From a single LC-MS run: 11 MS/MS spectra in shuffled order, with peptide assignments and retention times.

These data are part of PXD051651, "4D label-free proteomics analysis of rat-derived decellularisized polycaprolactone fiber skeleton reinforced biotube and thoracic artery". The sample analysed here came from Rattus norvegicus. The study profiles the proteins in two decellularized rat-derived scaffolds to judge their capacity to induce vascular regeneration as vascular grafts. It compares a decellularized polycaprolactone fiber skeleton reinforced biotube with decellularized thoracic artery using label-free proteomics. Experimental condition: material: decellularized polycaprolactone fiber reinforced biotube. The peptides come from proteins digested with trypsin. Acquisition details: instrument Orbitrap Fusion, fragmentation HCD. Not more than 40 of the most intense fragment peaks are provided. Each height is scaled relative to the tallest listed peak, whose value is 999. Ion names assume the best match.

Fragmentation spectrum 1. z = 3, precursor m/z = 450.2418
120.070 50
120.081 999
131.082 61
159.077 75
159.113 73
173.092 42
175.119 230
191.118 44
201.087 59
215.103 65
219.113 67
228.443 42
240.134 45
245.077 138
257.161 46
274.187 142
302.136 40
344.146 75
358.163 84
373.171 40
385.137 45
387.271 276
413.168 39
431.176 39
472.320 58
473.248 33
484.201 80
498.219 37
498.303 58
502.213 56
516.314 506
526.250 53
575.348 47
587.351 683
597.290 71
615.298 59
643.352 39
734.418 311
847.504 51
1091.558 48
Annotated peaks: 175.119 [y1]; 274.187 [y2]; 387.271 [y3]; 516.314 [y4]; 587.351 [y5]; 734.418 [y6]; 847.504 [y7]; 159.077 [b2]; 373.171 [b4]; 502.213 [b5]; 615.298 [b6]; 257.161 [y2-NH3]; 498.303 [y4-H2O]; 240.134 [b3-H2O]; 484.201 [b5-H2O]; 597.290 [b6-H2O]; 131.082 [a2]; 173.092 [int(AE-CO)]; 191.118 [int(FA-CO)]; 201.087 [int(AE)]; 215.103 [int(VD)]; 219.113 [int(FA)]; 245.077 [int(DE)]; 302.136 [int(SVD)]; 344.146 [int(VDE)]; 358.163 [int(DEL)]; 431.176 [int(SVDE)]; 120.081 [imm(F)]
Candidate: ASVDELFAEIVR
Reliability: 99%
tR = 86.5 min

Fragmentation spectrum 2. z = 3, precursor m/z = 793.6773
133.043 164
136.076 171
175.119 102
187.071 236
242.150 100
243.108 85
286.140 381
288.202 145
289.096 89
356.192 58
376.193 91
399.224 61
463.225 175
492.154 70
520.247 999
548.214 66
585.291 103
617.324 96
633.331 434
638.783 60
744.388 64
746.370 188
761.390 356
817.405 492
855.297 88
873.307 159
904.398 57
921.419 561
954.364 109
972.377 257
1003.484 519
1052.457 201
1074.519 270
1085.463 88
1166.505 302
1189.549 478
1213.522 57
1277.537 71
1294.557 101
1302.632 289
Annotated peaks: 175.119 [y1]; 376.193 [y3]; 463.225 [y4]; 520.247 [y5]; 633.331 [y6]; 761.390 [y7]; 921.419 [y8]; 1052.457 [y9]; 1166.505 [y10]; 1294.557 [y11]; 187.071 [b2]; 873.307 [b7]; 972.377 [b8]; 1085.463 [b9]; 1213.522 [b10]; 904.398 [y8-NH3]; 1277.537 [y11-NH3]; 638.783 [y11-H2O++]; 492.154 [b4-H2O]; 855.297 [b7-H2O]; 954.364 [b8-H2O]; 242.150 [int(LQ)]; 243.108 [int(QN)]; 289.096 [int(C[Carbamidomethyl]Q)]; 356.192 [int(LQN)]; 133.043 [imm(C(cam))]; 136.076 [imm(Y)]
Candidate: EGYC[Carbamidomethyl]FSEVLQNMC[Carbamidomethyl]QIGSSNR
Reliability: 99%
tR = 81.3 min

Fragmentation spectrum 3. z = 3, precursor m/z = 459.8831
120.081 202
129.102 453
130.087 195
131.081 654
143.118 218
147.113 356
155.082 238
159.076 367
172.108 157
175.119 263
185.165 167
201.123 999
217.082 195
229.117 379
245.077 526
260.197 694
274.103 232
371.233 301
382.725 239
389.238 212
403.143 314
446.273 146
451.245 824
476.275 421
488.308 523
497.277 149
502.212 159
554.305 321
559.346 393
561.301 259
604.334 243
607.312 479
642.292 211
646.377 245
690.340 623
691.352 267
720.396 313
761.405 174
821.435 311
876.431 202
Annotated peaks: 147.113 [y1]; 260.197 [y2]; 389.238 [y3]; 488.308 [y4]; 559.346 [y5]; 646.377 [y6]; 761.405 [y7]; 876.431 [y8]; 159.076 [b2]; 274.103 [b3]; 403.143 [b4]; 502.212 [b5]; 129.102 [y1-H2O]; 130.087 [y1-NH3]; 371.233 [y3-H2O]; 131.081 [a2]
Candidate: SADEVDDSAVELK
Reliability: 99%
tR = 28.4 min

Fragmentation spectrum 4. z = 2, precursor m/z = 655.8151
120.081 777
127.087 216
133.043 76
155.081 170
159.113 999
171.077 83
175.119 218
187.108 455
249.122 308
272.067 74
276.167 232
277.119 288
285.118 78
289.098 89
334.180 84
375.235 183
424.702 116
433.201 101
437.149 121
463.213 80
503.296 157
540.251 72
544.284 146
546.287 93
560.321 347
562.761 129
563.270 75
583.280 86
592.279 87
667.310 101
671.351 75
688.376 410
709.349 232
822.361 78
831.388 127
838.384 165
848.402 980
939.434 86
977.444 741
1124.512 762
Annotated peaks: 175.119 [y1]; 276.167 [y2]; 375.235 [y3]; 503.296 [y4]; 560.321 [y5]; 688.376 [y6]; 848.402 [y7]; 424.702 [y7++]; 977.444 [y8]; 1124.512 [y9]; 562.761 [y9++]; 187.108 [b2]; 334.180 [b3]; 463.213 [b4]; 671.351 [y6-NH3]; 831.388 [y7-NH3]; 159.113 [a2]; 249.122 [int(FE-CO)]; 277.119 [int(FE)]; 289.098 [int(C[Carbamidomethyl]Q)]; 437.149 [int(FEC[Carbamidomethyl])]; 120.081 [imm(F)]; 133.043 [imm(C(cam))]
Candidate: SVFEC[Carbamidomethyl]QGQVTR
Reliability: 90%
tR = 19.1 min

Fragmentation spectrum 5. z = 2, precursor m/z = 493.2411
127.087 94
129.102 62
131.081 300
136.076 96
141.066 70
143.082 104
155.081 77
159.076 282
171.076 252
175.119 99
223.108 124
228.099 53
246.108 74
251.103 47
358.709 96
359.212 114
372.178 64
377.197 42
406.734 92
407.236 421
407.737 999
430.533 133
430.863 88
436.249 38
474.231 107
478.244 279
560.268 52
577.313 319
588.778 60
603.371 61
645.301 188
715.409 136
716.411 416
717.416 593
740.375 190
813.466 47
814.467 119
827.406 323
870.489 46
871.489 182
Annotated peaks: 175.119 [y1]; 377.197 [y3]; 478.244 [y4]; 577.313 [y5]; 740.375 [y6]; 827.406 [y7]; 159.076 [b2]; 246.108 [b3]; 141.066 [b2-H2O]; 228.099 [b3-H2O]; 131.081 [a2]; 136.076 [imm(Y)]
Candidate: SASYVTAMR
Reliability: 99%
tR = 15.3 min

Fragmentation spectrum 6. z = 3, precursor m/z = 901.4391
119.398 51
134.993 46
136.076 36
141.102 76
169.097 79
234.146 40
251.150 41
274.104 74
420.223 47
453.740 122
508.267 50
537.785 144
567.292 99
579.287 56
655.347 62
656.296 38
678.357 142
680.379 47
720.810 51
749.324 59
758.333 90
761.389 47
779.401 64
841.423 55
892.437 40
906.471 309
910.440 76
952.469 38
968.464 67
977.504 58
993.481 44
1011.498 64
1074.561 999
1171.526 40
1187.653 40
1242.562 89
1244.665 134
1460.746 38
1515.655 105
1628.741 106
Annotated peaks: 234.146 [y2]; 420.223 [y3]; 567.292 [y4]; 680.379 [y5]; 906.471 [y7]; 453.740 [y7++]; 977.504 [y8]; 1074.561 [y9]; 537.785 [y9++]; 1187.653 [y10]; 1244.665 [y11]; 1460.746 [y13]; 251.150 [b2]; 579.287 [b6]; 678.357 [b7]; 779.401 [b8]; 910.440 [b9]; 1011.498 [b10]; 1171.526 [b11]; 1242.562 [b12]; 1515.655 [b15]; 758.333 [b15++]; 1628.741 [b16]; 761.389 [b8-H2O]; 892.437 [b9-H2O]; 993.481 [b10-H2O]; 656.296 [b13-H2O++]; 720.810 [b14-H2O++]; 749.324 [b15-H2O++]; 141.102 [int(PA-CO)]; 169.097 [int(PA)]; 274.104 [int(SEG)]; 655.347 [int(PAPEIF)]
Candidate: LHEGAAVTMTC[Carbamidomethyl]ASEGLPAPEIFWSK
Reliability: 99%
tR = 80.5 min

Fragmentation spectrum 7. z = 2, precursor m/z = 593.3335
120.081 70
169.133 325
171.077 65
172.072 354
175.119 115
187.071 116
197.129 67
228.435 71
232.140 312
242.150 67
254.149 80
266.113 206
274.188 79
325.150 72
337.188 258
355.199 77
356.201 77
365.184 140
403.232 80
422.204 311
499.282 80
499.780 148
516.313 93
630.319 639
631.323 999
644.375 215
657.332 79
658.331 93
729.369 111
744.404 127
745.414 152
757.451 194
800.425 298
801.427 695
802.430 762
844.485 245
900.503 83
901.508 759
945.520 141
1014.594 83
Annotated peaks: 175.119 [y1]; 274.188 [y2]; 403.232 [y3]; 516.313 [y4]; 644.375 [y5]; 757.451 [y6]; 844.485 [y7]; 901.508 [y8]; 1014.594 [y9]; 172.072 [b2]; 499.282 [y4-NH3]; 325.150 [b4-NH3]
Candidate: GNLGSLQLEVR
Reliability: 99%
tR = 51.7 min

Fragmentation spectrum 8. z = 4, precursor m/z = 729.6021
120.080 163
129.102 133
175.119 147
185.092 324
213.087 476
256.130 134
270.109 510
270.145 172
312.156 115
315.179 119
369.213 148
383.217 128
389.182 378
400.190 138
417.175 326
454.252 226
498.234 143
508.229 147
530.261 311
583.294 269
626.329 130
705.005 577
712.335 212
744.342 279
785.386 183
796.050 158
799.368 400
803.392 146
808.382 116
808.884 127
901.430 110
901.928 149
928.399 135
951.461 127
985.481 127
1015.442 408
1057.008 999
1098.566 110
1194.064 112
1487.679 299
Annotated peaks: 175.119 [y1]; 383.217 [y3]; 454.252 [y4]; 583.294 [y5]; 712.335 [y6]; 799.368 [y7]; 400.190 [y7++]; 1015.442 [y9]; 508.229 [y9++]; 1487.679 [y13]; 744.342 [y13++]; 808.382 [y14++]; 901.430 [y15++]; 1057.008 [y18++]; 705.005 [y18+++]; 796.050 [y21+++]; 213.087 [b2]; 270.109 [b3]; 417.175 [b4]; 530.261 [b5]; 803.392 [b8]; 785.386 [b8-H2O]; 985.481 [b18-H2O++]; 185.092 [a2]; 389.182 [a4]; 312.156 [int(VPD)]; 315.179 [int(WK)]; 498.234 [int(PDVW)]; 626.329 [int(PDVWK)]; 120.080 [imm(F)]; 808.884 [y14++ iso1]; 901.928 [y15++ iso1]
Candidate: DPGFLSSVPDVWKPDFISESEEAAHR
Reliability: 99%
tR = 84.2 min

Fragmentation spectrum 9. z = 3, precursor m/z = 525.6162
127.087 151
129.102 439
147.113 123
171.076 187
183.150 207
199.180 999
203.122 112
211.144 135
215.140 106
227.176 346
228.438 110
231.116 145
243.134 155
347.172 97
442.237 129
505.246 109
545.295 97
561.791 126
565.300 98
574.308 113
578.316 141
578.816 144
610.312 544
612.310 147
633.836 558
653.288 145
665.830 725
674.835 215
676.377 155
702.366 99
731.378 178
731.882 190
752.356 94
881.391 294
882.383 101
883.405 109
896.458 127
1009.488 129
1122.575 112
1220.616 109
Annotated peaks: 147.113 [y1]; 653.288 [y5]; 881.391 [y7]; 1009.488 [y8]; 505.246 [y8++]; 1122.575 [y9]; 561.791 [y9++]; 610.312 [y10++]; 674.835 [y11++]; 731.378 [y12++]; 227.176 [b2]; 129.102 [y1-H2O]; 702.366 [y6-CH4SO]; 578.316 [y10-CH4SO++]; 665.830 [y11-H2O++]; 199.180 [a2]; 183.150 [int(PL-CO)]; 211.144 [int(PL)]; 215.140 [int(IE-CO)]; 243.134 [int(IE)]; 578.816 [y10-CH4SO++ iso1]; 731.882 [y12++ iso1]
Candidate: IIEPLKDIETM[Oxidation]EK
Reliability: 99%
tR = 47.2 min

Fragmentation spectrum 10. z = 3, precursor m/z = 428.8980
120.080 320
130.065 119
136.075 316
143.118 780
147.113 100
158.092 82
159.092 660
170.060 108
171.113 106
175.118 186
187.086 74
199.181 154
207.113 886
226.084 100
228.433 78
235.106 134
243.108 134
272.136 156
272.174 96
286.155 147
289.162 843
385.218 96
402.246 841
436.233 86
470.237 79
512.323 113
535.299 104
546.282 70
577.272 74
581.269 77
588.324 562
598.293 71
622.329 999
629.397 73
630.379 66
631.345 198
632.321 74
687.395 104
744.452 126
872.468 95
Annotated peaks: 175.118 [y1]; 289.162 [y3]; 402.246 [y4]; 588.324 [y5]; 687.395 [y6]; 872.468 [y8]; 171.113 [b2]; 470.237 [b5]; 598.293 [b6]; 158.092 [y1-NH3]; 272.136 [y3-NH3]; 385.218 [y4-NH3]; 286.155 [y5-NH3++]; 581.269 [b6-NH3]; 143.118 [a2]; 243.108 [int(NQ)]; 159.092 [imm(W)]
Candidate: GINQGQVWIGGR
Reliability: 99%
tR = 39.6 min

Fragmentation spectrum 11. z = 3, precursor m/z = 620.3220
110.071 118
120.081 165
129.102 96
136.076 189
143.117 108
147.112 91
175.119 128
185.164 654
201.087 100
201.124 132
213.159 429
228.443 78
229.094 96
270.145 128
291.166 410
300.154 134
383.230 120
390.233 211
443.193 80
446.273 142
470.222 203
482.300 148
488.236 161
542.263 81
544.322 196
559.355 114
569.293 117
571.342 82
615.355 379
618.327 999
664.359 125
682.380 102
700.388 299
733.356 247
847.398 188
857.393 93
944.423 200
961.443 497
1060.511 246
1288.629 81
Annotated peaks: 147.112 [y1]; 291.166 [y3]; 390.233 [y4]; 618.327 [y6]; 733.356 [y7]; 847.398 [y8]; 961.443 [y9]; 1060.511 [y10]; 1288.629 [y12]; 213.159 [b2]; 571.342 [b6]; 700.388 [b7]; 129.102 [y1-H2O]; 944.423 [y9-NH3]; 383.230 [b4-H2O]; 482.300 [b5-H2O]; 682.380 [b7-H2O]; 185.164 [a2]; 201.087 [int(AE)]; 201.124 [int(VT)]; 229.094 [int(NN)]; 300.154 [int(VAE)]; 443.193 [int(DPMV)]
Candidate: LVTSVAEVVNNDPMVGSK
Reliability: 99%
tR = 65.8 min